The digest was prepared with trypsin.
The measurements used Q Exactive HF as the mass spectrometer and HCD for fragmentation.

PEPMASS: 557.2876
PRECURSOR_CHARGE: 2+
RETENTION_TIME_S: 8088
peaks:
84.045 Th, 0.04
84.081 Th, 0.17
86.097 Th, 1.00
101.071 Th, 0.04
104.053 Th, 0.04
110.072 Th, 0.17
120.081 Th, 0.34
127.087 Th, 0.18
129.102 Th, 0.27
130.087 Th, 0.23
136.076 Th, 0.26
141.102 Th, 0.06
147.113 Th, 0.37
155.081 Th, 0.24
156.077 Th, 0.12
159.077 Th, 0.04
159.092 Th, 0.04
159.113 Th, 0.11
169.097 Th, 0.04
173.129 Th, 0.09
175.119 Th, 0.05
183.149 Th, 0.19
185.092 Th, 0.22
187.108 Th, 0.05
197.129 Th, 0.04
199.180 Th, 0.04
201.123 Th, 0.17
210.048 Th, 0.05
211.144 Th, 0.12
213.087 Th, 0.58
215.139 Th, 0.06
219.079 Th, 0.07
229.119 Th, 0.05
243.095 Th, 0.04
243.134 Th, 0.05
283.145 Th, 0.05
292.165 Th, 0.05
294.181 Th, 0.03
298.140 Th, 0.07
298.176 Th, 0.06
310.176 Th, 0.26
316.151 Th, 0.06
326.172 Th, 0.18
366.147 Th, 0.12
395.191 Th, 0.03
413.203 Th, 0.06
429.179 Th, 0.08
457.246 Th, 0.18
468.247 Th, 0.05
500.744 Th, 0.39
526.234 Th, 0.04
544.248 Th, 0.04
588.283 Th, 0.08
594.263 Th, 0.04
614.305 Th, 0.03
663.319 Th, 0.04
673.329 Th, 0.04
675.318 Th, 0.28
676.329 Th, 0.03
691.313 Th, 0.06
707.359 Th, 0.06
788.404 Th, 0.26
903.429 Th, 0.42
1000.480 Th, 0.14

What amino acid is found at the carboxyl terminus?
Lysine (K).

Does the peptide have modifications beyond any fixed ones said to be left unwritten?
Nope.

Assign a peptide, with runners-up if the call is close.
LPDISMFYK
Match probability: 0.99
Next best: none in contention

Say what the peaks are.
[(86.097, "Imm-L/I"), (213.087, "internal PD"), (903.429, "y7"), (500.744, "y8++"), (147.113, "y1"), (120.081, "Imm-F"), (675.318, "y5"), (129.102, "y1-H2O"), (310.176, "y2"), (136.076, "Imm-Y"), (788.404, "y6"), (130.087, "y1-NH3"), (185.092, "internal PD-CO"), (183.149, "a2"), (326.172, "b3"), (457.246, "y3"), (201.123, "internal IS"), (84.081, "Imm-K-NH3"), (1000.480, "y8"), (366.147, "internal SMF"), (211.144, "b2"), (173.129, "internal IS-CO"), (588.283, "y4"), (298.140, "internal DIS-H2O"), (219.079, "internal SM"), (691.313, "internal PDISMF"), (316.151, "internal DIS"), (298.176, "a3"), (413.203, "internal PDIS"), (229.119, "internal DI"), (292.165, "y2-H2O"), (544.248, "internal PDISM"), (104.053, "Imm-M")]

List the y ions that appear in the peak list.
y1, y2, y3, y4, y5, y6, y7 and y8.

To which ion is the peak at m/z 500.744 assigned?
m/z 500.744: y8++, the last 8 residues (PDISMFYK), charge 2+.

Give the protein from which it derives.
NADH dehydrogenase [ubiquinone] 1 alpha subcomplex subunit 10, mitochondrial (nuo-4, Q21233, Caenorhabditis elegans), residues 131 to 139.